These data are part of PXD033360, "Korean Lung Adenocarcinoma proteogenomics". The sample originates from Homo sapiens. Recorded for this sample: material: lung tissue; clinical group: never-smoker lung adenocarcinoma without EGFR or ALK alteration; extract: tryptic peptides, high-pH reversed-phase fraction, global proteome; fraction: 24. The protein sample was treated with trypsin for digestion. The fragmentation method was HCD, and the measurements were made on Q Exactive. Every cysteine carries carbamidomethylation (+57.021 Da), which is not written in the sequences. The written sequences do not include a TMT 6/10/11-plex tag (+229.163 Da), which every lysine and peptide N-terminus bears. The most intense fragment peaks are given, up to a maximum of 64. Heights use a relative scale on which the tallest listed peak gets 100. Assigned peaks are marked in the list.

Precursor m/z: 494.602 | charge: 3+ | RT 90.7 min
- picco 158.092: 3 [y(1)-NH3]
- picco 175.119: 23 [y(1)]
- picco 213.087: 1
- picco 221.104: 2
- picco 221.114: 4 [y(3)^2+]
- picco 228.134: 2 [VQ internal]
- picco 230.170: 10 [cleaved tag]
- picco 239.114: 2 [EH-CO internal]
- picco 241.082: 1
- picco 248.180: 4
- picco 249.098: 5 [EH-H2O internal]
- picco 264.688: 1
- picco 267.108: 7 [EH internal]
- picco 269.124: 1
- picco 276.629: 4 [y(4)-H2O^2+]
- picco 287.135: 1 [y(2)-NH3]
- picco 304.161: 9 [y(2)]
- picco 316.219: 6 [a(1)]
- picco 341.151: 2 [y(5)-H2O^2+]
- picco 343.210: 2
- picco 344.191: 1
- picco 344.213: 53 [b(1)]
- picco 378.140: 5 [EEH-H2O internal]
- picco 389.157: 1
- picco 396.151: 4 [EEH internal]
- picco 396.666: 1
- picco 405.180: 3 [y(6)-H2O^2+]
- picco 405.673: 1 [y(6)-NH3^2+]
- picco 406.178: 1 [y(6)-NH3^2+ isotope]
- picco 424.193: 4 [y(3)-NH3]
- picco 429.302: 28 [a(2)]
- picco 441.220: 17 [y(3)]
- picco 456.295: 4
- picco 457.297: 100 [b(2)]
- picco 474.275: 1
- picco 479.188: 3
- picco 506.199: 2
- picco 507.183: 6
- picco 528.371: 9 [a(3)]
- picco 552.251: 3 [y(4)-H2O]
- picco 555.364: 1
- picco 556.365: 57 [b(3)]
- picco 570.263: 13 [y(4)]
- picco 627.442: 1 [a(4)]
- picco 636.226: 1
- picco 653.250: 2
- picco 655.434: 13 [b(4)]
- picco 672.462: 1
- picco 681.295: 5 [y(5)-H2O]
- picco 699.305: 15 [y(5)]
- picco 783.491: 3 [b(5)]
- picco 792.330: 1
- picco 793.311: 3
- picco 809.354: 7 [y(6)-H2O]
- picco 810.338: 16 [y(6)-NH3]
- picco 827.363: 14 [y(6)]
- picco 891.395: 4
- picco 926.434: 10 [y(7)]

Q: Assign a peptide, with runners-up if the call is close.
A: NLVVQEEHER
Est. probability: 99%

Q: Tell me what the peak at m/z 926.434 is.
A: m/z 926.434 is identified as y(7), representing the last 7 residues (VQEEHER), charge 1+.

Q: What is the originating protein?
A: Ras GTPase-activating-like protein IQGAP1 (IQGAP1, P46940), residues 529 to 538.

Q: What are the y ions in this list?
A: y1, y2, y3, y4, y5, y6 and y7.

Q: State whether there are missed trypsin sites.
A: None were missed.